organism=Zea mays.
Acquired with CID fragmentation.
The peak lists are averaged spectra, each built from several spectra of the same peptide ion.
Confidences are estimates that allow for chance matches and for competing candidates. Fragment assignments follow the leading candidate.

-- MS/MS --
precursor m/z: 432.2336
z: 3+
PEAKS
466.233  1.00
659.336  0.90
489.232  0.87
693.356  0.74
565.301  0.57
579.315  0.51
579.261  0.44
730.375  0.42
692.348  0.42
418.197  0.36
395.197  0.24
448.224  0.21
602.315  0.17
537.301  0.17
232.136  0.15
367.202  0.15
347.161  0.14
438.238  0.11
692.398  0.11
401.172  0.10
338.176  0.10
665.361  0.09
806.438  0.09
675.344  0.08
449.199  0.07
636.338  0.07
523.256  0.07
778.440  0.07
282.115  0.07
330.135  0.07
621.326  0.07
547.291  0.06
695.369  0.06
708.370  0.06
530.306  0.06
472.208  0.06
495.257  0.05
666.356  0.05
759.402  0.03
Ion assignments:
232.136	y2 +GR
347.161	y3 +D
418.197	y4 +A
489.232	y5 +A
602.315	y6 +L
659.336	y7 +G
730.375	y8 +A
282.115	b3 +HSG
395.197	b4 +L
466.233	b5 +A
565.301	b6 +V
636.338	b7 +A
693.356	b8 +G
806.438	b9 +L
330.135	y3-NH3
401.172	y4-NH3
472.208	y5-NH3
448.224	b5-H2O
547.291	b6-H2O
675.344	b8-H2O
338.176	b8-H2O++
367.202	a4
438.238	a5
537.301	a6
665.361	a8
778.440	a9
666.356	a8 iso1
Proposed peptide: HSGLAVAGLAADGR
Confidence in the match: near certain, 99%
Calculated mass: 1293.6789 Da
Bonds covered: 10 of 13
Order not fixed by the main ion series: H1-G3, G13-R14